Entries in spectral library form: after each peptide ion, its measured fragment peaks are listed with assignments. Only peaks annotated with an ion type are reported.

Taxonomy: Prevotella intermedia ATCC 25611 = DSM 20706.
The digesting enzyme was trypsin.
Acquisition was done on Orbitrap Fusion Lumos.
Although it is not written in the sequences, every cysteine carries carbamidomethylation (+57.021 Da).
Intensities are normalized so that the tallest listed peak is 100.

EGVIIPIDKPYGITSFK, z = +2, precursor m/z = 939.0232
120.080|3% Imm-F, 129.102|6% y1-H2O, 130.086|2% y1-NH3, 136.075|8% Imm-Y, 147.112|4% y1,
183.149|4% IP-CO internal, 187.071|11% b2, 199.180|3% II-CO internal, 211.143|3% IP internal, 227.175|3% II internal,
244.129|4% DK internal, 258.145|5% a3, 268.129|7% b3-H2O, 270.181|5% GVI internal, 277.154|4% y2-NH3,
286.139|61% b3, 294.180|3% y2, 326.170|5% PID internal, 371.229|20% a4, 381.213|8% y3,
383.265|2% GVII internal, 399.223|33% b4, 431.229|2% PYGI internal, 454.266|7% PIDK internal, 482.261|4% y4,
484.312|6% a5, 512.307|5% b5, 652.366|5% y6, 674.363|2% y12-H2O^2+, 683.373|24% y12^2+,
714.378|3% PIDKPY internal, 739.912|2% y13^2+, 815.432|2% y7, 894.468|3% y8-H2O, 912.481|35% y8,
1040.576|16% y9, 1155.599|9% y10, 1268.681|3% y11, 1347.727|5% y12-H2O, 1365.738|100% y12,
1478.824|10% y13, 1591.912|2% y14
ID confidence: confident

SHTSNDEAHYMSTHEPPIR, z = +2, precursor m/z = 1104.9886
110.071|2% Imm-H, 175.118|11% y1, 225.098|31% b2, 326.146|14% b3, 395.167|6% b4-H2O,
465.282|10% y4-NH3, 482.308|100% y4, 611.350|6% y5, 642.247|15% b6, 748.408|9% y6,
771.292|10% b7, 824.323|4% b8-H2O, 825.297|4% b8-NH3, 842.325|14% b8, 849.459|10% y7,
936.488|20% y8, 942.418|5% y16^2+, 942.918|8% y16^2+ isotope, 951.388|7% a9, 979.384|17% b9,
983.935|5% y17-H2O^2+, 984.440|6% y17-H2O^2+ isotope, 992.944|21% y17^2+, 1052.966|4% y18-NH3^2+, 1061.470|5% y18^2+,
1067.529|32% y9, 1095.982|17% prec-H2O^2+, 1096.482|31% prec-NH3^2+, 1114.459|6% a10, 1142.452|15% b10,
1230.592|33% y10, 1273.494|7% b11, 1367.650|36% y11, 1438.688|22% y12, 1443.559|4% b13-H2O,
1567.730|20% y13, 1682.749|9% y14, 1699.681|7% a15, 1709.649|6% b15-H2O, 1727.670|17% b15,
1796.815|5% y15, 1883.830|5% y16
ID confidence: confident

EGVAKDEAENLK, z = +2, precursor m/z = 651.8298
102.055|6% a1, 129.102|77% y1-H2O, 130.086|19% y1-NH3, 147.113|50% y1, 169.061|11% b2-H2O,
187.071|47% b2, 200.139|33% AK internal, 228.134|4% NL internal, 242.186|4% y2-H2O, 258.145|8% a3,
260.197|25% y2, 268.129|23% b3-H2O, 286.140|45% b3, 315.130|3% AEN internal, 316.114|3% DEA internal,
329.182|4% a4, 339.166|7% b4-H2O, 357.177|10% b4, 357.213|7% y3-NH3, 374.240|22% y3,
444.209|5% AKDE internal, 445.156|5% DEAE internal, 465.232|5% y8-NH3^2+, 473.746|19% y8^2+, 485.272|6% b5,
503.282|11% y4, 509.264|37% y9^2+, 558.799|10% y10^2+, 574.319|23% y5, 582.289|15% b6-H2O,
587.309|26% y11^2+, 600.299|8% b6, 642.825|98% prec-H2O^2+, 643.326|100% prec-H2O^2+ isotope, 685.351|4% y6-H2O,
703.362|24% y6, 711.331|9% b7-H2O, 729.342|6% b7, 782.367|9% b8-H2O, 800.378|16% b8,
818.388|97% y7, 911.409|11% b9-H2O, 929.425|17% b9, 946.483|55% y8, 1000.496|6% y9-NH3,
1017.519|52% y9, 1025.452|12% b10-H2O, 1043.462|21% b10, 1138.535|5% b11-H2O, 1156.548|8% b11
ID confidence: confident

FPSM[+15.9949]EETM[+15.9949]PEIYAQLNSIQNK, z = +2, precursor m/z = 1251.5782
129.102|12% y1-H2O, 217.133|20% a2, 227.102|12% PE internal, 244.129|16% y2-NH3, 245.128|15% b2,
261.155|25% y2, 315.167|10% LNS internal, 329.182|12% SIQ internal, 356.193|9% QLN internal, 363.166|15% YAQ internal,
371.204|29% y3-H2O, 372.187|41% y3-NH3, 389.214|25% y3, 415.197|10% b4-CH4SO, 461.171|20% PSM[+15.9949]E internal,
479.195|11% b4, 502.297|16% y4, 544.240|8% b5-CH4SO, 589.330|26% y5, 590.213|22% PSM[+15.9949]EE internal,
608.240|14% b5, 673.284|10% b6-CH4SO, 691.260|14% PSM[+15.9949]EET internal, 703.373|50% y6, 737.281|15% b6,
816.455|40% y7, 820.313|10% b7-H2O, 921.365|31% b8-CH4SO, 927.492|12% y8-NH3, 944.511|20% y8,
967.352|11% b8-H2O, 985.361|21% b8, 1015.552|40% y9, 1147.460|14% b10-CH4SO, 1161.591|10% y10-NH3,
1178.614|48% y10, 1219.577|23% prec-CH4SO^2+, 1260.539|12% b11-CH4SO, 1291.697|20% y11, 1324.542|15% b11,
1494.642|8% b13-CH4SO, 1500.773|24% y13-NH3, 1517.794|100% y13, 1600.821|17% y14-CH4SO
ID confidence: confident

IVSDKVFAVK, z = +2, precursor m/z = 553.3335
84.081|12% Imm-K-NH3, 86.097|54% Imm-L/I, 120.081|4% Imm-F, 129.103|30% y1-H2O, 130.087|12% y1-NH3,
147.113|26% y1, 185.166|91% a2, 213.161|30% b2, 244.130|3% DK internal, 246.183|8% y2,
317.220|5% y3, 331.162|3% SDK internal, 403.744|3% y7^2+, 430.233|7% VSDK internal, 447.261|35% y8^2+,
464.290|12% y4, 487.788|3% y9-H2O^2+, 496.796|32% y9^2+, 544.826|3% prec-NH3^2+, 563.359|8% y5,
642.383|3% b6, 691.456|12% y6, 789.454|3% b7, 806.482|10% y7, 842.476|3% b8-H2O,
860.494|7% b8, 875.504|5% y8-H2O, 893.515|100% y8, 959.558|3% b9, 992.584|15% y9
ID confidence: confident